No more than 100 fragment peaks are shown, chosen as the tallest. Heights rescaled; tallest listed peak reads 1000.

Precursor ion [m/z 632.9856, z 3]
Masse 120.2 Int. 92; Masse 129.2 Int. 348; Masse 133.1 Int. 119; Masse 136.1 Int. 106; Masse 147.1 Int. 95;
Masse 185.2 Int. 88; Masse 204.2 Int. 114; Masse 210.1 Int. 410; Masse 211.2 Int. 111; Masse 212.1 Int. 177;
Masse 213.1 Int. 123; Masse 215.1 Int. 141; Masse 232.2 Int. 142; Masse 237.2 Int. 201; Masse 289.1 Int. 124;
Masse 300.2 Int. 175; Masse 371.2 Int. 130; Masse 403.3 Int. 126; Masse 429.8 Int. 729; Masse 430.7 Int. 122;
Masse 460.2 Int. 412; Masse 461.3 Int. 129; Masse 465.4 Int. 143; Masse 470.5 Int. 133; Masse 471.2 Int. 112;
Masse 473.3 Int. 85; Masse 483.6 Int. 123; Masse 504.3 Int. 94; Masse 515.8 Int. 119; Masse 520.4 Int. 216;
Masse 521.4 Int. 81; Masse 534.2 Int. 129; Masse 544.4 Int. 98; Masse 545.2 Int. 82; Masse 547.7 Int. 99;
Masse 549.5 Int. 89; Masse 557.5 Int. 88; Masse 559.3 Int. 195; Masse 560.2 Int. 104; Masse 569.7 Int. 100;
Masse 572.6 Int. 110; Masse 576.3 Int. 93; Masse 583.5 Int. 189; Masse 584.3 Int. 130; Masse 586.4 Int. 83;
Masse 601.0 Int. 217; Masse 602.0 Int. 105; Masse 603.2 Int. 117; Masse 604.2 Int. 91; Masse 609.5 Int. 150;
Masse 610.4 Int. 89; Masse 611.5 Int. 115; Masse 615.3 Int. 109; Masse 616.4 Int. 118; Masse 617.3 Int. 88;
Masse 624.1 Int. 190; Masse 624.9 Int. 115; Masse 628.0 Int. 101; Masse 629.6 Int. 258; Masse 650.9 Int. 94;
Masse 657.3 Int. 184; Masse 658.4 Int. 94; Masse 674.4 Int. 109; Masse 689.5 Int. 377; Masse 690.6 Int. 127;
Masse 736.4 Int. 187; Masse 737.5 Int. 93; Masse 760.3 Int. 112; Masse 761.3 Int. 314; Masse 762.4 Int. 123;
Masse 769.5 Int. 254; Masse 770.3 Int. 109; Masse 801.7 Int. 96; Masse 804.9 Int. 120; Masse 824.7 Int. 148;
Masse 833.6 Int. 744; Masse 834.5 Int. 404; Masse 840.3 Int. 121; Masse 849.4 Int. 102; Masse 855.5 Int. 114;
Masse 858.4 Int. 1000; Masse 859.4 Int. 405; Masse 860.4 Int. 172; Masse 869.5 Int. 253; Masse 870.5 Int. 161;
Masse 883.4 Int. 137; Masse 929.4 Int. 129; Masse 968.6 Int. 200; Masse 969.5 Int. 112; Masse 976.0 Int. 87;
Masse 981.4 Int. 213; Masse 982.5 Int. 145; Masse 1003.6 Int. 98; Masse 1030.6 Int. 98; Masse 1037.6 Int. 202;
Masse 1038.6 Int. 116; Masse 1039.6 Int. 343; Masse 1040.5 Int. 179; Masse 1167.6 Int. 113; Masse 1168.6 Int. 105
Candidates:
* IKTDGAAPN[+0.9840]VAPSDVGGGGGR (95%)
Elemental formula: C78H129N25O30
Monoisotopic mass: 1895.9337 Da
Explained intensity: 40%
Backbone bonds with an ion: 12 of 20
From protein: Contactin-1 (CNTN1, Q12860)
Residues: 699-719
Organism: Homo sapiens
Measured neutral mass: 1895.935 Da
Order not shown by the fragments: I1-A6, P8-N9, G20-R21
Peak annotations: 232.2 (y2), 289.1 (y3), 403.3 (y5), 460.2 (y6), 559.3 (y7), 674.4 (y8), 761.3 (y9), 858.4 (y10), 429.8 (y10++), 929.4 (y11), 465.4 (y11++), 586.4 (b6), 657.3 (b7), 869.5 (b9), 968.6 (b10), 1039.6 (b11), 520.4 (b11++), 804.9 (b18++), 833.6 (b19++), 461.3 (y6 isotope), 658.4 (b7 isotope), 762.4 (y9 isotope), 859.4 (y10 isotope), 870.5 (b9 isotope), 969.5 (b10 isotope), 1040.5 (b11 isotope)

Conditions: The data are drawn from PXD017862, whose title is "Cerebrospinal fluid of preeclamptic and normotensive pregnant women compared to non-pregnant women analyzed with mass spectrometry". Material from Homo sapiens was analysed. Sample details: material: cerebrospinal fluid. Protein cleavage by trypsin. Note that the data were acquired on Orbitrap Fusion Lumos with HCD fragmentation. Low-resolution MS/MS; allow 0.5 m/z on fragment masses.